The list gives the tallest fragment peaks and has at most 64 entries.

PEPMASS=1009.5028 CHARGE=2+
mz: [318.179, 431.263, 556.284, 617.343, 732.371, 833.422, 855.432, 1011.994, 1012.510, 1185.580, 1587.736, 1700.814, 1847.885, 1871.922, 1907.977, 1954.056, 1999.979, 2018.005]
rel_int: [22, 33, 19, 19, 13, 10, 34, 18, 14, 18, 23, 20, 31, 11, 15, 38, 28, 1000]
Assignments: {"556.284": "y5", "855.432": "y8", "1185.580": "y12", "1587.736": "y15", "1700.814": "y16", "1847.885": "y17", "318.179": "b3", "431.263": "b4", "617.343": "b5", "732.371": "b6", "833.422": "b7", "2018.005": "precursor"}
Call: AVFLWDTGSSVGEITGHNK
Confidence: 99%
Modifications: none | Molecular formula: C90H136N24O29 | Mass error: +0.3 ppm | Matched intensity: 91% | Bonds covered: 8 of 18 | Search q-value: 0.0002 | Source protein: WD repeat-containing protein 1 (Wdr1, O88342) | Termini: one end was not made by the enzyme | Order not fixed by the main ion series: A1-V2, G8-V11, G12-I14, T15-K19

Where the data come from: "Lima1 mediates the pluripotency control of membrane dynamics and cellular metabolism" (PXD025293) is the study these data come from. The sample material stems from Mus musculus. Proximity-biotinylated lysates (1 mg) digested with LysC/trypsin; biotinylated peptides enriched with anti-biotin antibody beads; C18 Stage tips; nanoElute C18 90 min gradient; timsTOF Pro positive mode PASEF. Conditions of this sample: treatment: proximity-dependent biotinylation of Lima1 interactors; extract: anti-biotin antibody enrichment of biotinylated peptides. The sample was digested using trypsin. The data come from timsTOF Pro. Multiply charged fragments may be listed at their singly charged m/z, since the data were charge-deconvoluted.